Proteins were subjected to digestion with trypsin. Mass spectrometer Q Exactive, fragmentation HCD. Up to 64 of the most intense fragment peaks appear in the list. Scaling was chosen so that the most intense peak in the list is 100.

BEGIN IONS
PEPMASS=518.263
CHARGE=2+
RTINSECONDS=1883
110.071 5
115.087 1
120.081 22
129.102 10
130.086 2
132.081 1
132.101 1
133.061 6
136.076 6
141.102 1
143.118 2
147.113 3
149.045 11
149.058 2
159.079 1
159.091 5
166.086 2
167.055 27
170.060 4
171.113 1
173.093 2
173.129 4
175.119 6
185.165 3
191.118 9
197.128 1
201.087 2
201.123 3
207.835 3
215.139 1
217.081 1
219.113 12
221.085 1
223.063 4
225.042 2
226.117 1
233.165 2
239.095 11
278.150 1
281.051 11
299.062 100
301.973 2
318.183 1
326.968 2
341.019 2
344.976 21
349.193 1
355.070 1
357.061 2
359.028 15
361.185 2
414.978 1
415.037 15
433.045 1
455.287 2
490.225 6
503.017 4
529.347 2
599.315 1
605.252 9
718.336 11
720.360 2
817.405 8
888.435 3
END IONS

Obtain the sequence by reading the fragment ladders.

Converting the precursor at m/z 518.263 (2+) to neutral mass gives 1034.511 Da.

y ions: C-terminus first, starting mass water plus a proton (19.018):
y1 175.119: +156.101 = R
y ion 361.185: +186.066 = a gap that fits W, or A + D, or E + G (order open)
y ion 490.225: +129.040 = E
y ion 605.252: +115.027 = D
y ion 718.336: +113.084 = L/I
y ion 817.405: +99.069 = V
y ion 888.435: +71.030 = A
From the last y ion to the intact peptide (MH+): 147.08 = F

b ions: N-terminus first, starting mass one proton (1.007):
b2 219.113: +218.106 = a gap that fits A + F (order open)
b3 318.183: +99.070 = V

So far the sequence reads FAVLDE[gap 186.066]R, with masses in place of the unread parts. Mass does not tell L from I, so L stands for either.

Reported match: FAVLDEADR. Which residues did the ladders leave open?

186.066: AD, 186.064 by calculation
Total: 1034.503 Da calculated, 1034.511 Da from the precursor.

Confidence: near certain
Peak labels: 175.119 (y(1)) | 361.185 (y(3)) | 490.225 (y(4)) | 605.252 (y(5)) | 718.336 (y(6)) | 817.405 (y(7)) | 888.435 (y(8)) | 219.113 (b(2)) | 318.183 (b(3)) | 191.118 (a(2)) | 120.081 (Imm-F)